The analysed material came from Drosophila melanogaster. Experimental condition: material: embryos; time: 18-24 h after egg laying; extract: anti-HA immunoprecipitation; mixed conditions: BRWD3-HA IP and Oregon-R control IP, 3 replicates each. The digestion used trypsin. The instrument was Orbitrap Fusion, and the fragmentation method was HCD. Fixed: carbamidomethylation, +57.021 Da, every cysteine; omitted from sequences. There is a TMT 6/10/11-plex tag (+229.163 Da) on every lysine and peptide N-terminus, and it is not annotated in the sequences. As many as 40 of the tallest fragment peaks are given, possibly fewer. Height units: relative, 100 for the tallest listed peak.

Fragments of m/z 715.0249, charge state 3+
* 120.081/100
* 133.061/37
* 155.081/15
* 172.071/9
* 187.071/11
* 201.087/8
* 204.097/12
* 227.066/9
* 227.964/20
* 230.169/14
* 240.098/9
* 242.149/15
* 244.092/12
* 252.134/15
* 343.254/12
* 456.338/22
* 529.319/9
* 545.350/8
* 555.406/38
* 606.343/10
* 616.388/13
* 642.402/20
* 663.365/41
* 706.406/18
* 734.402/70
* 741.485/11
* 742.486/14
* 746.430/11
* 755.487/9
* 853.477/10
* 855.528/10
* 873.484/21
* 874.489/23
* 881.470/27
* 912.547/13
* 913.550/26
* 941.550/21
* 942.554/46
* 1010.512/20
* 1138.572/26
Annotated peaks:
120.08	immonium F
133.06	y1
172.07	int GN
187.07	y2-NH3
204.10	y2
230.17	cleaved tag
242.15	int LQ
244.09	int NE
606.34	b4
663.37	b5
706.41	a6
734.40	b6
853.48	a7
881.47	b7
1010.51	b8
1138.57	b9
Best candidate: AGTFGAFEQFGNELLQAN
Conf.: fairly high
Modified residues: only the fixed ones; Calculated mass: 2142.0585 Da; Precursor error: -2.6 ppm; Matched intensity: 52%; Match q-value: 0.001; Observed mass: 2142.053 Da; Order not fixed by the main ion series: A1-F4, F10-Q16